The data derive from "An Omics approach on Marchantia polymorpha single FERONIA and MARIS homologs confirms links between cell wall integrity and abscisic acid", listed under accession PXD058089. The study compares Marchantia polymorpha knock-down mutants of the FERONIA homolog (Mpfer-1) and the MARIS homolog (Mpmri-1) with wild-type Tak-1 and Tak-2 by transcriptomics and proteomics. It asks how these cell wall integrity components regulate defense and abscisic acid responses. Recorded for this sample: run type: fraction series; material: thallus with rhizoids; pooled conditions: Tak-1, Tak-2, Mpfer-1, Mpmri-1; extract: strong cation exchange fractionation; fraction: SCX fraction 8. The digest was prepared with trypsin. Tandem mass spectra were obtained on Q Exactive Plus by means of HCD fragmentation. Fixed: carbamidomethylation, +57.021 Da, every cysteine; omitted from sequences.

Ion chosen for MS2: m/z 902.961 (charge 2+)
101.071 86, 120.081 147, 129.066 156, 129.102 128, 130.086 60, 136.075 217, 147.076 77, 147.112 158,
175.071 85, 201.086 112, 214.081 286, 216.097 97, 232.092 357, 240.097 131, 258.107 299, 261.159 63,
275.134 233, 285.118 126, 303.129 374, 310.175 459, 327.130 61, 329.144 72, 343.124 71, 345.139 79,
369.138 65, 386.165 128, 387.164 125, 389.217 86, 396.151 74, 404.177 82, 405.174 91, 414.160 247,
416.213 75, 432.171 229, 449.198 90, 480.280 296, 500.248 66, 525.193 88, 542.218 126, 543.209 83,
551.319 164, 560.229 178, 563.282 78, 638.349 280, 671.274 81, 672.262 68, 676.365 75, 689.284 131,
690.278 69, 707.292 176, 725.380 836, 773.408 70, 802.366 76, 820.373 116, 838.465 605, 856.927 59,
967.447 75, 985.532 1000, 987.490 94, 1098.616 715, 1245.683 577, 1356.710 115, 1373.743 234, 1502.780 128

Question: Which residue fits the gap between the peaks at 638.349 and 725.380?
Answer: The gap equals 87.031 and corresponds to serine (S), which has a residue mass of 87.032.

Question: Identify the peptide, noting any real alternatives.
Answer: SSGAEQFLFISSAGIYK (confidence 0.99)

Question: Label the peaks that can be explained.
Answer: 147.112 (y1), 310.175 (y2), 480.280 (y4), 551.319 (y5), 638.349 (y6), 725.380 (y7), 838.465 (y8), 985.532 (y9), 1098.616 (y10), 1245.683 (y11), 1373.743 (y12), 1502.780 (y13), 175.071 (b2), 232.092 (b3), 303.129 (b4), 432.171 (b5), 560.229 (b6), 707.292 (b7), 820.373 (b8), 967.447 (b9), 129.102 (y1-H2O), 130.086 (y1-NH3), 1356.710 (y12-NH3), 214.081 (b3-H2O), 285.118 (b4-H2O), 414.160 (b5-H2O), 542.218 (b6-H2O), 689.284 (b7-H2O), 690.278 (b7-NH3), 802.366 (b8-H2O), 147.076 (a2), 275.134 (a4), 404.177 (a5), 129.066 (internal GA), 201.086 (internal AE), 216.097 (internal SGA), 240.097 (internal EQ-H2O), 258.107 (internal EQ), 261.159 (internal FL), 329.144 (internal AEQ), 345.139 (internal SGAE), 386.165 (internal GAEQ), 387.164 (internal EQF-H2O), 389.217 (internal QFL), 405.174 (internal EQF), 101.071 (Imm-Q), 120.081 (Imm-F), 136.075 (Imm-Y)

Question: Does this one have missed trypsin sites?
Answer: There are none.